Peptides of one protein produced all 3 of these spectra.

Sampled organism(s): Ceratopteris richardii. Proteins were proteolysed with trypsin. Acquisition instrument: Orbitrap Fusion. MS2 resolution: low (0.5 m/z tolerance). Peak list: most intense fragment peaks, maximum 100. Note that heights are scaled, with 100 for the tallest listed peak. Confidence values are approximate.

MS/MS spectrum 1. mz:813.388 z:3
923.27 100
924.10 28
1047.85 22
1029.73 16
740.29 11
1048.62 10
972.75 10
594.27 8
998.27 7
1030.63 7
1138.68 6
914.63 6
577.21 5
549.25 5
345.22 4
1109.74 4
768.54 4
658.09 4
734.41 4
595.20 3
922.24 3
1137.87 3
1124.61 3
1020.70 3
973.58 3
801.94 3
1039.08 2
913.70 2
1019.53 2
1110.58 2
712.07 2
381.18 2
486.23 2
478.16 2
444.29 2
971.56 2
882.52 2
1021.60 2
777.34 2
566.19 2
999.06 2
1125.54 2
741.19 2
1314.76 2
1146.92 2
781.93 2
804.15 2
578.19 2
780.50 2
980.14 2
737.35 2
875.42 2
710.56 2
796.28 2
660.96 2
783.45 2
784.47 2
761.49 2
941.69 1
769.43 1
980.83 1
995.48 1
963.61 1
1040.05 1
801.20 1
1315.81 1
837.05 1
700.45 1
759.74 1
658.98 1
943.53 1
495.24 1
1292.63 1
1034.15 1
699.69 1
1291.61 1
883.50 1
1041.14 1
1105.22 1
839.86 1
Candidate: YGC(cam)NVPLVLMNSFNTHDDTLK
Estimated probability: 99%
Ion assignments: 712.07 (y12++), 768.54 (y13++), 923.27 (y16++), 972.75 (y17++), 1029.73 (y18++), 1109.74 (y19++), 740.29 (y19+++), 381.18 (b3), 594.27 (b5), 1020.70 (y18-H2O++), 478.16 (b4-NH3), 577.21 (b5-NH3), 578.19 (b5-NH3 iso1), 595.20 (b5 iso1)

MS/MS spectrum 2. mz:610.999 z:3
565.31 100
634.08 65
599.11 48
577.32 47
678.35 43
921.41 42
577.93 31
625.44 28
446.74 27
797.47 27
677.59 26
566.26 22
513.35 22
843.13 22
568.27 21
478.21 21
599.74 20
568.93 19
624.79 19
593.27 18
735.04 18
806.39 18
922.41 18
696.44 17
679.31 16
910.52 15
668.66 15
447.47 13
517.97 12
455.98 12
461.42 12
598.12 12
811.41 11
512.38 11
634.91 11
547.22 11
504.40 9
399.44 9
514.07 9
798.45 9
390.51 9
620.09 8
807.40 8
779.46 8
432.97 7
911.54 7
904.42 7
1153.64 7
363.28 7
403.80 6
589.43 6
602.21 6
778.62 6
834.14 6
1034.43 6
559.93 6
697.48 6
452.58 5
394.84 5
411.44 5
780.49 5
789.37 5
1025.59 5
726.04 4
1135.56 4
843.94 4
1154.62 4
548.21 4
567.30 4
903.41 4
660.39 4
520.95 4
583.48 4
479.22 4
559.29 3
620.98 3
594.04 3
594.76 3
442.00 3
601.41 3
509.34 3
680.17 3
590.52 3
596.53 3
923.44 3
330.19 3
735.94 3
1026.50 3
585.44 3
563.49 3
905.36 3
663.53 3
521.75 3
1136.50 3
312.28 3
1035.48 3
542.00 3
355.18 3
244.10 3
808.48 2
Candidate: IRLELATLDQISDSEK
Estimated probability: 99%
Ion assignments: 363.28 (y3), 478.21 (y4), 565.31 (y5), 678.35 (y6), 806.39 (y7), 921.41 (y8), 461.42 (y8++), 1034.43 (y9), 517.97 (y9++), 1135.56 (y10), 568.27 (y10++), 512.38 (b4), 625.44 (b5), 696.44 (b6), 797.47 (b7), 399.44 (b7++), 910.52 (b8), 455.98 (b8++), 1025.59 (b9), 513.35 (b9++), 1153.64 (b10), 577.32 (b10++), 634.08 (b11++), 677.59 (b12++), 735.04 (b13++), 843.13 (b15++), 547.22 (y5-H2O), 789.37 (y7-NH3), 779.46 (b7-H2O), 446.74 (b8-H2O++), 504.40 (b9-H2O++), 479.22 (y4 iso1), 566.26 (y5 iso1), 679.31 (y6 iso1), 697.48 (b6 iso1), 798.45 (b7 iso1), 807.40 (y7 iso1), 911.54 (b8 iso1), 922.41 (y8 iso1), 1026.50 (b9 iso1), 1035.48 (y9 iso1), 1136.50 (y10 iso1), 1154.62 (b10 iso1)

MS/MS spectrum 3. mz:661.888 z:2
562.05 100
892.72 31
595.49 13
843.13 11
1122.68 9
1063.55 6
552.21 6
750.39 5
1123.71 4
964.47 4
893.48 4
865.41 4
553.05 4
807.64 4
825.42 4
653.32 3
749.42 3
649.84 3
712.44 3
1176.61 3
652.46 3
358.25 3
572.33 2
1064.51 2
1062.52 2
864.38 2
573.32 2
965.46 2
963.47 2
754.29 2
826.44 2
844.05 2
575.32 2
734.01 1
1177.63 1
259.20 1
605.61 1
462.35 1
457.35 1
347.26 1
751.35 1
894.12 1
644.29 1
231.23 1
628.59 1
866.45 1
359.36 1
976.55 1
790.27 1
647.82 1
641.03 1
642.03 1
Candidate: SIPSILHLDSLK
Estimated probability: 99%
Ion assignments: 575.32 (y5), 712.44 (y6), 825.42 (y7), 1122.68 (y10), 562.05 (y10++), 976.55 (b9), 1063.55 (b10), 1176.61 (b11), 826.44 (y7 iso1), 1064.51 (b10 iso1), 1123.71 (y10 iso1), 1177.63 (b11 iso1)

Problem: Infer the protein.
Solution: UTP--glucose-1-phosphate uridylyltransferase (KP509_39G026800, A0A8T2PZY5).

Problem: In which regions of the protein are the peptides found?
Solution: IRLELATLDQISDSEK (16-31), YGCNVPLVLMNSFNTHDDTLK (130-150), SIPSILHLDSLK (417-428).

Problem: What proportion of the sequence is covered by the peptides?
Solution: Together they cover 49 out of 477 residues (10%).